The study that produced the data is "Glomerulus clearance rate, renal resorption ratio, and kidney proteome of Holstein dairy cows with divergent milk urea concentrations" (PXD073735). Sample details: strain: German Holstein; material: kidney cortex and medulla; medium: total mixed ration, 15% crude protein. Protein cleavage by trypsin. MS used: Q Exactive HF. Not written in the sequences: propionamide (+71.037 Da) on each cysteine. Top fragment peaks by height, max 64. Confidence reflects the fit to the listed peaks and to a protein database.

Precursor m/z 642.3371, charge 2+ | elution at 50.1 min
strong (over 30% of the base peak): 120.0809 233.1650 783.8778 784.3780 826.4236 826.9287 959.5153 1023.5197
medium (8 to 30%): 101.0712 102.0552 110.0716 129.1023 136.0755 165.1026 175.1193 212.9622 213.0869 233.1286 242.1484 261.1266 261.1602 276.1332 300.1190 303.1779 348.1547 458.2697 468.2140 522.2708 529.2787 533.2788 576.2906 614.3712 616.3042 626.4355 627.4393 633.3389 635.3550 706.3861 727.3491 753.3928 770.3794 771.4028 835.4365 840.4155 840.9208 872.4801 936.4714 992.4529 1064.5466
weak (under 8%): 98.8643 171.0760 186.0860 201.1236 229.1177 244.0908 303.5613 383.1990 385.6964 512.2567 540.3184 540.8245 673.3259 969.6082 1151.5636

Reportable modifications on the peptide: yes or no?
The answer is yes: oxidation on M10.

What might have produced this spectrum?
FLSTEAISIM(+15.99)R [99%]

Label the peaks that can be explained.
102.0552  imm E
120.0809  imm F
175.1193  y1
233.1650  a2
261.1602  b2
458.2697  y4-CH4SO
512.2567  y9++
522.2708  y4
633.3389  precursor-H2O++
635.3550  y5
706.3861  y6
835.4365  y7
872.4801  y8-CH4SO
936.4714  y8
959.5153  y9-CH4SO
1023.5197  y9

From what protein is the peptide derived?
Serine/threonine-protein kinase N2 (PKN2, A0A3Q1LZH0), residues 894 to 904.

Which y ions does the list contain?
y1, y4, y5, y6, y7, y8 and y9.

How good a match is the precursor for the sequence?
The expected m/z is 642.3368, making the error +0.4 ppm.

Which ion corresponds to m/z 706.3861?
m/z 706.3861, ion y6, the last 6 residues (AISIMR), charge 1+.